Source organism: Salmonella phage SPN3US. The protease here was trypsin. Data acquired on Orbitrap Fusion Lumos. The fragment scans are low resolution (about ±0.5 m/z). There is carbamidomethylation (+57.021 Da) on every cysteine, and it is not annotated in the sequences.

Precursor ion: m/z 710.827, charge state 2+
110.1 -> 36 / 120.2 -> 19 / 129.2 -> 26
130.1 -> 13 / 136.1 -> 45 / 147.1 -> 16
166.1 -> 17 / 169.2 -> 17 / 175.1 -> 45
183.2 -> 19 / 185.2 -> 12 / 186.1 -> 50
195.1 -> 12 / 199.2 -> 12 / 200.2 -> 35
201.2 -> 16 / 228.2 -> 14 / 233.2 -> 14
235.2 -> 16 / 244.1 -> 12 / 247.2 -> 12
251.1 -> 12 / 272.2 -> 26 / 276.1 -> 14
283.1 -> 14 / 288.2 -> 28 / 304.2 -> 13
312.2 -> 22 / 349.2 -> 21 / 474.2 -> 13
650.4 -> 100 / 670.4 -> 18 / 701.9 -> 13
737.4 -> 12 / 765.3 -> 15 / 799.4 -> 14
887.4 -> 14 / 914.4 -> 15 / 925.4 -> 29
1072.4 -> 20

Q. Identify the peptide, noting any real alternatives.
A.
  ANYFCDPLQHR: 99%

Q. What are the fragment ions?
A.
110.1 imm(H)
120.2 imm(F)
136.1 imm(Y)
169.2 b(2)-NH3
175.1 y(1)
186.1 b(2)
312.2 y(2)
349.2 b(3)
650.4 y(5)
701.9 precursor-H2O++
765.3 y(6)
925.4 y(7)
1072.4 y(8)

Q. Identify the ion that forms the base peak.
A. At m/z 650.4 the ion is y(5), which denotes the last 5 residues (PLQHR), charge 1+.